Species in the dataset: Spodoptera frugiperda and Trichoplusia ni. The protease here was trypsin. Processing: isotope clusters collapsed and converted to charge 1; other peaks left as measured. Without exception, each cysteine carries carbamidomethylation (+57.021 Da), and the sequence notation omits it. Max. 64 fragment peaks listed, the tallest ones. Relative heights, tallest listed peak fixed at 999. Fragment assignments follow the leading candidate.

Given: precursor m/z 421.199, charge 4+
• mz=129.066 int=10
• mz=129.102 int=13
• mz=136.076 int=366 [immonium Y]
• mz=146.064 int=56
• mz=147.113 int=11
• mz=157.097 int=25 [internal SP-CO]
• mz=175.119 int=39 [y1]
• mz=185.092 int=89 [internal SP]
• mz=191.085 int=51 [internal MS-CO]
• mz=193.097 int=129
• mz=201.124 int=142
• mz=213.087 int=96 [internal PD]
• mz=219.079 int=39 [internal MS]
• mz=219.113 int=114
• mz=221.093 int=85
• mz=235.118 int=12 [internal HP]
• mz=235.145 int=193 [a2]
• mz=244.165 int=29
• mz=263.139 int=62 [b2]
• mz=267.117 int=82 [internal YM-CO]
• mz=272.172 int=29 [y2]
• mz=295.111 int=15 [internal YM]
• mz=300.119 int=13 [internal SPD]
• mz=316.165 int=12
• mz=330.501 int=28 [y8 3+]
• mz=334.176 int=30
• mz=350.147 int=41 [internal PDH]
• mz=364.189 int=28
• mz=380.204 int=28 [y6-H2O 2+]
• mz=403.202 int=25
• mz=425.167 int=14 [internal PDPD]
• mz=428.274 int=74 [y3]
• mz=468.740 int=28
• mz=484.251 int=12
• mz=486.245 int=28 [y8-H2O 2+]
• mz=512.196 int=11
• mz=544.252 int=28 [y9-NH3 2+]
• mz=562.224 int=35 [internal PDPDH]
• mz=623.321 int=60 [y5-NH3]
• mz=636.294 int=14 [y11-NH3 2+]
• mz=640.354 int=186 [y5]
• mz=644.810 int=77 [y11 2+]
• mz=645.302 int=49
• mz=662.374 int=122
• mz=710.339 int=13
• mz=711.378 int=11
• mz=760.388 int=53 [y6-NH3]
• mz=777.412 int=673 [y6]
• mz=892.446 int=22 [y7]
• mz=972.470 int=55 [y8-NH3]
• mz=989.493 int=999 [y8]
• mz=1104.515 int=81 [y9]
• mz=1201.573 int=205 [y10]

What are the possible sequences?
VYMSPDPDHPDRPR (firm, 99%)

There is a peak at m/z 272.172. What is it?
The m/z 272.172 peak is y2, meaning the last 2 residues (PR), charge 1+.